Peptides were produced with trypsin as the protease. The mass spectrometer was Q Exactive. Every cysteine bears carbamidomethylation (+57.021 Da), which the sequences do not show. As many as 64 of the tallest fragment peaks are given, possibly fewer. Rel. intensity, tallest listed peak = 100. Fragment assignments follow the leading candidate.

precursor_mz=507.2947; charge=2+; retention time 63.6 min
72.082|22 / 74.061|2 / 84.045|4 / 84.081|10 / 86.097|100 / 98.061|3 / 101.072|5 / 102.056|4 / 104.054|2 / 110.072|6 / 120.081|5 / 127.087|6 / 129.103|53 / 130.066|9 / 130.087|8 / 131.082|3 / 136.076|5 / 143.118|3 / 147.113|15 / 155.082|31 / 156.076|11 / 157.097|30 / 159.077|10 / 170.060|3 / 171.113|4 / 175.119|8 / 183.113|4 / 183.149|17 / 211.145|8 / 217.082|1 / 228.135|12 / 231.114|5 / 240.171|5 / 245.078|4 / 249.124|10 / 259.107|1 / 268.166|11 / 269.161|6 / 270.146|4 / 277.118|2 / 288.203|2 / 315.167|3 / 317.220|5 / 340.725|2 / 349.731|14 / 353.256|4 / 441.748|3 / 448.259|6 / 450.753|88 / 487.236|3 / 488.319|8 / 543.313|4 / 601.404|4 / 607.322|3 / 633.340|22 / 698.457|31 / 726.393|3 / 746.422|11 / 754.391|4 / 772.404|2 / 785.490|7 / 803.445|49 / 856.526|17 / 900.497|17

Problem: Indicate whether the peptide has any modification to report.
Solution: None.

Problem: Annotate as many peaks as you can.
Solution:
84.045  immonium Q-NH3
84.081  immonium K-NH3
86.097  immonium L/I
101.072  immonium Q
104.054  immonium M
127.087  internal PG-CO
129.103  y1-H2O
130.087  y1-NH3
143.118  internal GI-CO
147.113  y1
155.082  internal PG
171.113  internal GI
183.149  a2
211.145  b2
240.171  a3
268.166  b3
317.220  y3
448.259  y4
450.753  y9 2+
633.340  y6
726.393  a8
746.422  y7
754.391  b8
803.445  y8
900.497  y9

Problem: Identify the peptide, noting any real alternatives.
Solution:
#1 IPGIGQMGLK 99%
Probably mixed in: GVASPLTVIR (2+), giving b2 157.097, y1 175.119, b3 228.135, y2 288.203, b4 315.167, y4 488.319, y5 601.404, y6 698.457, y7 785.490, y8 856.526